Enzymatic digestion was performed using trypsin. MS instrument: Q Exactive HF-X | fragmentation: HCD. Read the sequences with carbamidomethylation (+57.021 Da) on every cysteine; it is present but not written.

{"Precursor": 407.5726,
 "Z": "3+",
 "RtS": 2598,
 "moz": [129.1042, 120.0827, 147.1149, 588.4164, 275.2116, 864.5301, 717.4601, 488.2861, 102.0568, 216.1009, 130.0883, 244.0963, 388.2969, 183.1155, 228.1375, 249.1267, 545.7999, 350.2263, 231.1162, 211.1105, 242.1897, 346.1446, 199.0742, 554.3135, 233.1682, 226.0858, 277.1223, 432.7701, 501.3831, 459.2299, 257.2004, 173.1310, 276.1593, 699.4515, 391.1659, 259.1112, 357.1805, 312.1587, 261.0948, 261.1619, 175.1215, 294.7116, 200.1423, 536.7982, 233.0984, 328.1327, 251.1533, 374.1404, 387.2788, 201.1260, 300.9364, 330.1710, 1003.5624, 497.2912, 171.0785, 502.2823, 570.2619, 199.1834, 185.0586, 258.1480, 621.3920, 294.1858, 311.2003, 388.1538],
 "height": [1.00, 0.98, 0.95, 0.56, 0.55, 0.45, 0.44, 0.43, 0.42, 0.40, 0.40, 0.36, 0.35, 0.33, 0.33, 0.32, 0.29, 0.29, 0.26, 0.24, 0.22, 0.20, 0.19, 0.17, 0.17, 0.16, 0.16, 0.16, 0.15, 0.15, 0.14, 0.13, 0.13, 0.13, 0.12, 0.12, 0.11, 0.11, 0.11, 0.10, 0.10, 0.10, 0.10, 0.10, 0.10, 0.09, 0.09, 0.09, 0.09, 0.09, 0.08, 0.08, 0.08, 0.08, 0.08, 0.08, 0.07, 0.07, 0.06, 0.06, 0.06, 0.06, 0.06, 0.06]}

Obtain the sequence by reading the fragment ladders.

Precursor: m/z 407.5726; charge: 3+; neutral mass: 1219.696 Da.

y ions read from the C-terminal end; the starting point is water plus a proton (19.018):
y1 147.1149: +128.0971 = K
y2 275.2116: +128.0967 = K
y3 388.2969: +113.0853 = L/I
y4 501.3831: +113.0862 = L/I
y5 588.4164: +87.0333 = S
y6 717.4601: +129.0437 = E
y7 864.5301: +147.0700 = F
How far from the last y ion to MH+? 356.17 = an open gap

b series, read from the N-terminus, starting from a proton (1.007):
b2 228.1375: +227.1302 = possibly A + R, or L/I + N, or Q + V (order not shown)
b3 357.1805: +129.0430 = E

Result: <227.1302>EFESLLKK, incomplete where a mass is shown. Leu and Ile weigh the same, so both are written L.

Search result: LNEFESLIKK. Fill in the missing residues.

The gap of 227.1302 is LN, calculated 227.127.
Whole peptide: calculated 1219.681 Da, measured 1219.696.

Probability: 99%
Labelled peaks: immonium E = 102.0568 | immonium F = 120.0827 | y1-H2O = 129.1042 | y1-NH3 = 130.0883 | y1 = 147.1149 | int(SL-CO) = 173.1310 | int(SL-H2O) = 183.1155 | a2 = 200.1423 | int(SL) = 201.1260 | b2-NH3 = 211.1105 | int(NE-CO) = 216.1009 | int(NE-H2O) = 226.0858 | b2 = 228.1375 | int(IK) = 242.1897 | int(NE) = 244.0963 | int(EF-CO) = 249.1267 | y2-H2O = 257.2004 | int(EF-H2O) = 259.1112 | y2 = 275.2116 | int(EF) = 277.1223 | y5²⁺ = 294.7116 | int(ESL-H2O) = 312.1587 | int(ESL) = 330.1710 | y6-H2O²⁺ = 350.2263 | b3 = 357.1805 | y3 = 388.2969 | int(NEF) = 391.1659 | y7²⁺ = 432.7701 | y8-H2O²⁺ = 488.2861 | y8²⁺ = 497.2912 | y4 = 501.3831 | y9-NH3²⁺ = 545.7999 | y9²⁺ = 554.3135 | y5 = 588.4164 | y6-H2O = 699.4515 | y6 = 717.4601 | y7 = 864.5301